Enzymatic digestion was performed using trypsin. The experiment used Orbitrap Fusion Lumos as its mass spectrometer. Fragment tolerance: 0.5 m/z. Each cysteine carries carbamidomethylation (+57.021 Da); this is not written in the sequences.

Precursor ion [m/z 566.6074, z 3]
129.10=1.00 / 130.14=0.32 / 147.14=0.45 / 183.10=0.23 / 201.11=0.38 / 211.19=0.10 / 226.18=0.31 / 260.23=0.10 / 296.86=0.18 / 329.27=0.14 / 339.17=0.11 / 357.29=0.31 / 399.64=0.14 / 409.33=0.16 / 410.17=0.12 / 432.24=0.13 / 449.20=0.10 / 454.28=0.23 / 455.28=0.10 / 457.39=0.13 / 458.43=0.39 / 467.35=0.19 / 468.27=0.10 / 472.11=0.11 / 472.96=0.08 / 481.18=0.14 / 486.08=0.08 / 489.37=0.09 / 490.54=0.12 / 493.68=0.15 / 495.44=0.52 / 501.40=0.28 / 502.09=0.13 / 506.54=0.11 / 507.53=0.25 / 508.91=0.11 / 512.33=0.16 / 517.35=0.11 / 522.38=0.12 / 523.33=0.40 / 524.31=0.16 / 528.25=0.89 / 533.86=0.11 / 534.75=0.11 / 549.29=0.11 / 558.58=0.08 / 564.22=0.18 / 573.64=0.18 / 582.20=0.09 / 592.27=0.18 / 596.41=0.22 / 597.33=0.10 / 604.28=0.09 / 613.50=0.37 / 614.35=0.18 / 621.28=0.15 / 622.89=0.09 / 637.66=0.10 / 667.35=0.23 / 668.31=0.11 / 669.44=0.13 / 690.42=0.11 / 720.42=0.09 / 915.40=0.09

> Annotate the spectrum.
y1 +K 147.14; y2 +L 260.23; y4 +S(+79.97)P 524.31; y5 +P 621.28; y8++ +PKS(+79.97) 507.53; y1-H2O 129.10; y5-H3PO4 523.33; y5-NH3 604.28; y6-H3PO4 690.42; b2-H2O 211.19; b6-H2O 667.35; a2 201.11; a3 329.27; y3 or b3 357.29; y8-H3PO4++ or y7++ 458.43; b6-H2O iso1 668.31

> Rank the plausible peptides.
EVKQEAPKS(+79.97)PS(+79.97)PLK (99%)